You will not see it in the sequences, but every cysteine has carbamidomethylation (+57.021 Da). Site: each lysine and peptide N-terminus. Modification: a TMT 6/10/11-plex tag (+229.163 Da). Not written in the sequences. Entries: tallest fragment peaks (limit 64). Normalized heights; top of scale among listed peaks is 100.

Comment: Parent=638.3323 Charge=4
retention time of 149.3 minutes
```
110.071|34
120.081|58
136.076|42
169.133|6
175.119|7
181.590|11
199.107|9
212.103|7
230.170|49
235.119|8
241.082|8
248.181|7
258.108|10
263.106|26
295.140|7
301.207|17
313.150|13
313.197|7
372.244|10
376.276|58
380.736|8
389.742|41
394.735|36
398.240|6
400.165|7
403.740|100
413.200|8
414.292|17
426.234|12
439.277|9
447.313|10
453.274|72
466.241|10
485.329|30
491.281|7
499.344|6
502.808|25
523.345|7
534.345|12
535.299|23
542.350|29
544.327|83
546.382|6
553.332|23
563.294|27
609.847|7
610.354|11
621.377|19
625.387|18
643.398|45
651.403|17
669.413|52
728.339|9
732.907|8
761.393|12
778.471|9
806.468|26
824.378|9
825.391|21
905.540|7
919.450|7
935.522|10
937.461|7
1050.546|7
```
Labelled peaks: 263.106 y2 +PM[+15.9949] | 400.165 y3 +H | 728.339 y6 +TNL | 825.391 y7 +P | 413.200 y7(2+) | 301.207 b1 +A | 372.244 b2 +A | 485.329 b3 +L | 669.413 b5 +PS | 806.468 b6 +H | 403.740 b6(2+) | 905.540 b7 +V | 453.274 b7(2+) | 502.808 b8(2+) +V | 553.332 b9(2+) +T | 732.907 b12(2+) +MLD | 199.107 y2-CH4SO | 563.294 y5-CH4SO | 761.393 y7-CH4SO | 651.403 b5-H2O | 394.735 b6-H2O(2+) | 544.327 b9-H2O(2+) | 609.847 b10-H2O(2+) | 778.471 a6 | 235.119 HP internal | 295.140 PTN-H2O internal | 313.150 PTN internal | 426.234 PTNL internal | 466.241 TNLH internal | 110.071 immonium H | 120.081 immonium F | 230.170 cleaved tag
Plausible peptides:
  AALPSHVVTMLDNFPTNLHPM[+15.9949] - 75%
  AALPSHVVTMLDNFPTNLHP[+15.9949]M - 20%
The fragments leave the site open.
Measured neutral mass: 2549.300 Da

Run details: The sample was prepared from Sus scrofa domesticus. Experimental condition: material: lung tissue; tmt mix: control and hydrogen sulfide inhalation lung samples; fraction: fraction 4. The digesting enzyme was trypsin. Recorded with HCD fragmentation (instrument: Orbitrap Fusion Lumos).